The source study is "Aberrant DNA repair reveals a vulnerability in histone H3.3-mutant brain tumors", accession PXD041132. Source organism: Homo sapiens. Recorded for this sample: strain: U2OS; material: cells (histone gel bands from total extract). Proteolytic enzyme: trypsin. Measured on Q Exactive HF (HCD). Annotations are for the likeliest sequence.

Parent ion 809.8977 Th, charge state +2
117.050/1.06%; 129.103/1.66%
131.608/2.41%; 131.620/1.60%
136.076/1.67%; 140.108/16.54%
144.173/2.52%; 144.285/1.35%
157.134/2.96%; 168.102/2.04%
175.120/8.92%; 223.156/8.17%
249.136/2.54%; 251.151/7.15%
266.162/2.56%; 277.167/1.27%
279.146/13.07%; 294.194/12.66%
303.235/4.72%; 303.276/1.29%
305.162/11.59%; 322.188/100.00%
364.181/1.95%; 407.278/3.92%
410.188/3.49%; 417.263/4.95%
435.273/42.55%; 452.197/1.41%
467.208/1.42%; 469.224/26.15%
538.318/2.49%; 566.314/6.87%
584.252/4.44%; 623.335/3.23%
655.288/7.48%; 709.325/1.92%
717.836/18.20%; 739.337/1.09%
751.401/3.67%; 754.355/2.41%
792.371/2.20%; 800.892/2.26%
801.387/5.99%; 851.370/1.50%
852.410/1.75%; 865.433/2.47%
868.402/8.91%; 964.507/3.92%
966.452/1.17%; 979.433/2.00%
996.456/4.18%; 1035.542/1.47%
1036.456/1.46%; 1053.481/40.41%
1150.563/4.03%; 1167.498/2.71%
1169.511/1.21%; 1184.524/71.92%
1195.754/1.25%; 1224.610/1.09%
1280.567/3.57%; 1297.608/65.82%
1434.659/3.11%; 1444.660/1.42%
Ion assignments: {"y1 +R": 175.12, "y3 +YM": 469.22, "y4 +D": 584.25, "y5 +A": 655.29, "y6 +V": 754.36, "y7 +N": 868.40, "y8 +Q": 996.46, "y9 +G": 1053.48, "y10 +M": 1184.52, "y11 +I": 1297.61, "y12 +H": 1434.66, "y12²⁺": 717.84, "b2 +K(prop)H": 322.19, "b3 +I": 435.27, "b4 +M": 566.31, "b5 +G": 623.34, "b6 +Q": 751.40, "b7 +N": 865.43, "b8 +V": 964.51, "b9 +A": 1035.54, "b10 +D": 1150.56, "y3-NH3": 452.20, "y7-NH3": 851.37, "y8-NH3": 979.43, "y9-NH3": 1036.46, "y10-NH3": 1167.50, "y12-NH3²⁺": 709.33, "b2-NH3": 305.16, "b3-H2O": 417.26, "a1": 157.13, "a2": 294.19, "a3": 407.28, "a4": 538.32, "precursor-H2O²⁺": 800.89, "precursor-NH3²⁺": 801.39, "internal HI-CO": 223.16, "internal HI": 251.15, "imm Y": 136.08}
Call: K(prop)HIMGQNVADYMR - high / (prop)-KHIMGQNVADYMR - very low
Too few site-determining ions to place the modification firmly.
Modifications: propionylation on K1
Calculated monoisotopic mass: 1617.7756 Da
Precursor error: +3.3 ppm
Matched intensity: 87%
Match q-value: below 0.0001
Taxon: Homo sapiens
Observed mass: 1617.781 Da